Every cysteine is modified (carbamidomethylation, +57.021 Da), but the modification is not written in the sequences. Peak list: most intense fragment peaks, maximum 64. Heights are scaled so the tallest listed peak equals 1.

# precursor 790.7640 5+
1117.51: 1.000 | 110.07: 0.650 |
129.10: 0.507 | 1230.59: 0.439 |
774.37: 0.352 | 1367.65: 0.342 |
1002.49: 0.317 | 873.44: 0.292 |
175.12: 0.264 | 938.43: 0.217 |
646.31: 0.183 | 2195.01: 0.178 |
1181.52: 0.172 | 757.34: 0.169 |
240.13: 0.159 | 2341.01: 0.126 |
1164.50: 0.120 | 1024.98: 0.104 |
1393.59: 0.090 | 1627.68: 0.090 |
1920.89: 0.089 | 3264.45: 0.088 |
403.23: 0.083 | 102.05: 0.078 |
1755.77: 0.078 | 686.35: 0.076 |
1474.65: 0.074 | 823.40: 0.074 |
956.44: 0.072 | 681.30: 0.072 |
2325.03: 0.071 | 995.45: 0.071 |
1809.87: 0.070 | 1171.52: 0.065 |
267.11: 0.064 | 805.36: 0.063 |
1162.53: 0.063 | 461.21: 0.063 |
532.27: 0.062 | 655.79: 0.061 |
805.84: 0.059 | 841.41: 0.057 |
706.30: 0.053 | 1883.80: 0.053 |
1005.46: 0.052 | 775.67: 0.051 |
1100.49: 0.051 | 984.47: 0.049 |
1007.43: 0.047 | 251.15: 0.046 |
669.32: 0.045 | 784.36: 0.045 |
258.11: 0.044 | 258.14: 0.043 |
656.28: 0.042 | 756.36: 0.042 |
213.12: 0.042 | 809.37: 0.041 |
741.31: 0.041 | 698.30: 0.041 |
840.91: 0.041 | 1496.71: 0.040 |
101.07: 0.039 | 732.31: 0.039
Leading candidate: KELNSNHDGADETSEKEQQEAIEHIDEVQNEIDR (99%)
PTMs: none
Formula: C160H253N49O68
Calculated mass: 3948.7846 Da
Precursor error: -0.2 ppm
Matched intensity: 81%
Backbone bonds with an ion: 23 of 33
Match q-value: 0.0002
Stretches of unproven order: K1-E2, L3-N6, A10-D11, S14-E15, E17-Q19, I22-E23, I32-D33
Marked peaks: 1117.51 -> y9, 110.07 -> immonium H, 1230.59 -> y10, 774.37 -> y6, 1367.65 -> y11, 1002.49 -> y8, 873.44 -> y7, 175.12 -> y1, 938.43 -> b8, 646.31 -> y5, 2195.01 -> y18, 1181.52 -> b11, 240.13 -> b2-18, 2341.01 -> b21, 1164.50 -> b11-17, 1024.98 -> y17-17^2, 1393.59 -> b13-18, 1627.68 -> b15, 1920.89 -> y16-17, 3264.45 -> y28, 403.23 -> y3, 102.05 -> immonium E, 1755.77 -> b16, 686.35 -> b6, 1474.65 -> b26^2, 823.40 -> b7, 995.45 -> b9, 1809.87 -> y15, 267.11 -> internal EH, 461.21 -> b8-17^2, 532.27 -> y4, 655.79 -> b12^2, 805.84 -> b15-17^2, 841.41 -> y14^2+i, 706.30 -> b13^2, 1100.49 -> y9-17, 984.47 -> y8-18, 251.15 -> internal HI, 669.32 -> b6-17, 258.11 -> internal EQ, 258.14 -> b2, 756.36 -> y6-18, 741.31 -> b14-17^2, 840.91 -> y14^2, 101.07 -> immonium Q

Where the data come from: Sample details: material: cells. Enzymatic digestion was performed using trypsin. For these measurements the instrument was Orbitrap Fusion Lumos.